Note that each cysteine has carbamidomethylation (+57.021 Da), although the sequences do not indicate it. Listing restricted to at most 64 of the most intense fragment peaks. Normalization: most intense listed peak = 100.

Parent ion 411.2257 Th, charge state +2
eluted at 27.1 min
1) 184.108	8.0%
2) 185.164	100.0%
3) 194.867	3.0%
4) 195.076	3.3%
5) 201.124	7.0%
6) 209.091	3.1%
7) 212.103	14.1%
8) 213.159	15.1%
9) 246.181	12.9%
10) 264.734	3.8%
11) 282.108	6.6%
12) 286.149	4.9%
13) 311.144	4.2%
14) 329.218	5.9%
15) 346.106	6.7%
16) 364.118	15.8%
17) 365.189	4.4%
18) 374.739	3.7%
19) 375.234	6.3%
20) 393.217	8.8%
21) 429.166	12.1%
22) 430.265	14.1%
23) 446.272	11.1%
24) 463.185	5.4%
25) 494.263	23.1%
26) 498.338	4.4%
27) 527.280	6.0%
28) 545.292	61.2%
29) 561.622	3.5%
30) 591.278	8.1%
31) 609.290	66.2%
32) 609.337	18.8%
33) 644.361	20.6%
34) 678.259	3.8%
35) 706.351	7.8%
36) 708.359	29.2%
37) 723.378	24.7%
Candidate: LVDTM(ox)VK 99%
Elemental formula: C35H64N8O12S; Calculated monoisotopic mass: 820.4364 Da; Error: +0.5 ppm; Share of listed intensity explained: 70%; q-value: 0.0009; Protein: NADH-ubiquinone oxidoreductase-like protein (CTHT_0029890, G0S8H4); Residues: 232-238; Measured neutral mass: 820.437 Da; Order not shown by the fragments: V6-K7
Labelled peaks:
a2: 185.16
b2: 213.16
y2: 246.18
y3-CH4SO: 329.22
internal DTM(ox)-H2O: 346.11
internal DTM(ox): 364.12
y3: 393.22
y4-CH4SO: 430.27
internal VDTM(ox): 463.19
y4: 494.26
y5-CH4SO: 545.29
y5-H2O: 591.28
y5: 609.29
y6-CH4SO: 644.36
y6: 708.36

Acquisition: Biological source: Thermochaetoides thermophila. Experimental condition: material: purified mitochondrial complex I. Digestion of the proteins employed trypsin. The mass spectrometer used was Orbitrap Fusion Lumos, with HCD as the fragmentation method.